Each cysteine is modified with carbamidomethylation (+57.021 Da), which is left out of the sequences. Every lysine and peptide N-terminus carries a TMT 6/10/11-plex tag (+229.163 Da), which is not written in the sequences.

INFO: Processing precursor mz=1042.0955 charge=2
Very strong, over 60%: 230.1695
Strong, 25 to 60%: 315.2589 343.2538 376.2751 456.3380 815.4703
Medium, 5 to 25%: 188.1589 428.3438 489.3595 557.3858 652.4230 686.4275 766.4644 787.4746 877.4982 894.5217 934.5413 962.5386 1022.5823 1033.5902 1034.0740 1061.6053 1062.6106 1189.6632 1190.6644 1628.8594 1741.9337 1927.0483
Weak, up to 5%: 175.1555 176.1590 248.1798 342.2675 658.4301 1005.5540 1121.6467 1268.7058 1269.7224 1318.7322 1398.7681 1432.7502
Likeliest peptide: IITEEFVQQNYLK (prob. 0.99)
Mods: only the fixed ones | Mass error: -0.1 ppm | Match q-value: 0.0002
Fragment annotation: 230.17 (intact tag) | 315.26 (a1) | 343.25 (b1) | 376.28 (y1) | 428.34 (a2) | 456.34 (b2) | 489.36 (y2) | 557.39 (b3) | 652.42 (y3) | 658.43 (a4) | 686.43 (b4) | 766.46 (y4) | 787.47 (a5) | 815.47 (b5) | 877.50 (y5-NH3) | 894.52 (y5) | 934.54 (a6) | 962.54 (b6) | 1005.55 (y6-NH3) | 1022.58 (y6) | 1033.59 (prec-NH3^2+) | 1061.61 (b7) | 1062.61 (b7 isotope) | 1121.65 (y7) | 1189.66 (b8) | 1190.66 (b8 isotope)

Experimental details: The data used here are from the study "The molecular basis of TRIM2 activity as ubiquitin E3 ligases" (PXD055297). The study covers Homo sapiens and Mus musculus. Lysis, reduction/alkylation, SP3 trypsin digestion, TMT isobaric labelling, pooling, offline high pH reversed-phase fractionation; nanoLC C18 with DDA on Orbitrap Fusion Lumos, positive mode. The sample: method: TMT isobaric labelling, high pH reversed-phase fractionation, nanoLC-MS/MS DDA; fraction: fraction 3. Digestion of the proteins employed trypsin. Frag. method: HCD.